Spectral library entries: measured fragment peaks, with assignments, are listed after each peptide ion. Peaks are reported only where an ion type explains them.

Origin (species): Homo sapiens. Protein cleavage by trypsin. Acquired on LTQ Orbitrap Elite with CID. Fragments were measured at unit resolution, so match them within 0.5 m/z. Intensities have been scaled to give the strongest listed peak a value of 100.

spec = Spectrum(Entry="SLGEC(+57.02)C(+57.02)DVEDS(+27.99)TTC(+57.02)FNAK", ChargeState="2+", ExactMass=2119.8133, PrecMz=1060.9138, mz=np.array([479.3, 639.4, 740.4, 822.4, 841.4, 867.9, 903.4, 956.4, 961.0, 1032.5, 1071.5, 1165.6, 1200.6, 1299.7, 1414.7, 1574.7, 1624.8, 1789.8, 1920.9]), height=np.array([9, 7, 19, 17, 8, 9, 17, 23, 30, 5, 12, 12, 100, 20, 37, 13, 6, 4, 5]), label=["y4+", "y5+", "y6+", "b7+", "y7+", "y14++", "b8-H2O+", "y8+", "y16++", "b9-H2O+", "y9+", "b10+", "y10+", "y11+", "y12+", "y13+", "b14-H2O+", "b15+", "y16+"])
Probability correct: 0.85